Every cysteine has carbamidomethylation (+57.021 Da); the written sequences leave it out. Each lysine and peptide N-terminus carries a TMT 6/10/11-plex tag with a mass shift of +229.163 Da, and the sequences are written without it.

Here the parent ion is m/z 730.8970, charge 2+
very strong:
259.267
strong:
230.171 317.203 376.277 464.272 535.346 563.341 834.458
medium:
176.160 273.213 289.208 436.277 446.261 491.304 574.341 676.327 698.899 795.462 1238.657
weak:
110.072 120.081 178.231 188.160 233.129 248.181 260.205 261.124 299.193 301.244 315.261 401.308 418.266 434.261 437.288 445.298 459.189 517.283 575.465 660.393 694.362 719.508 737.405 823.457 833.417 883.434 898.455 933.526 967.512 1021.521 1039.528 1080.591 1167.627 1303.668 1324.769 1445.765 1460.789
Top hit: SFVPYM(ox)DK, 0.99
Modified residues: oxidation on M6 | Chemical formula: C62[13C]8H107N11[15N]2O18S | Theoretical neutral mass: 1459.7787 Da | Matched intensity: 64% | Bonds covered: 7 of 7 | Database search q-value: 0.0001 | Protein: ATP synthase gamma chain (atpG, P37810) | Species: Bacillus subtilis | Residues whose order the peaks leave open: none
Ion assignments: immonium F 120.081, whole tag 230.171, a1 289.208, b1 317.203, y1 376.277, a2 436.277, b2-H2O 446.261, b2 464.272, y2 491.304, a3 535.346, b3 563.341, y3-CH4SO 574.341, b4 660.393, prec-CH4SO²⁺ 698.899, y4-CH4SO 737.405, a5 795.462, b5 823.457, y5-CH4SO 834.458, y5 898.455, y6-CH4SO 933.526, b7-CH4SO 1021.521, y7-CH4SO 1080.591, prec 1460.789

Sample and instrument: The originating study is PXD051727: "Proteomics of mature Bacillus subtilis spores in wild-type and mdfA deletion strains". Sample from Bacillus subtilis PY79. Sample conditions: strain: PY79; material: mature spores; extract: high pH reversed-phase peptide fraction; fraction: 5. Cleavage enzyme: trypsin. Mass spectrometer: Orbitrap Fusion.